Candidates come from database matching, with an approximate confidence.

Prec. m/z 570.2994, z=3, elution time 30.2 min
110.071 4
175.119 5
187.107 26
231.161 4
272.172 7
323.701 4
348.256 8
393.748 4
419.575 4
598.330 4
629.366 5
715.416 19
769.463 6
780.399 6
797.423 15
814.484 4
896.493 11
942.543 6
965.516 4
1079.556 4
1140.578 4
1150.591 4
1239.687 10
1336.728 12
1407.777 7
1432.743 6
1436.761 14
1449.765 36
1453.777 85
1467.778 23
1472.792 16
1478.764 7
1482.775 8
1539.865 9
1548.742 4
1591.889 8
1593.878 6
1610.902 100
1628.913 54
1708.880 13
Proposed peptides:
* [TMTpro]-RANS[Phospho]VQASRPAPA [very high]
Modifications: a TMTpro tag on the N-terminus and phosphorylation on S4; Chemical formula: C62[13C]7H119N22[15N]2O24P; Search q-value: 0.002; Protein: Rabphilin-3A (Rph3a, P47709); Protein positions: 271-283; Species: Rattus norvegicus; Observed mass: 1707.876 Da; Peptide ends: one end was not made by the enzyme
Labelled peaks: 187.107 [y2], 231.161 [b1^2], 323.701 [b3^2], 598.330 [y6], 629.366 [b3-NH3], 715.416 [b4-H3PO4], 780.399 [y8-NH3], 797.423 [y8], 814.484 [b5-H3PO4], 896.493 [y9], 942.543 [b6-H3PO4], 965.516 [y10-H3PO4], 1079.556 [y11-H3PO4], 1150.591 [y12-H3PO4], 1708.880 [p]

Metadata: This one is from Rattus norvegicus. Proteins were subjected to digestion with trypsin. What were the spectra measured on? Q Exactive HF.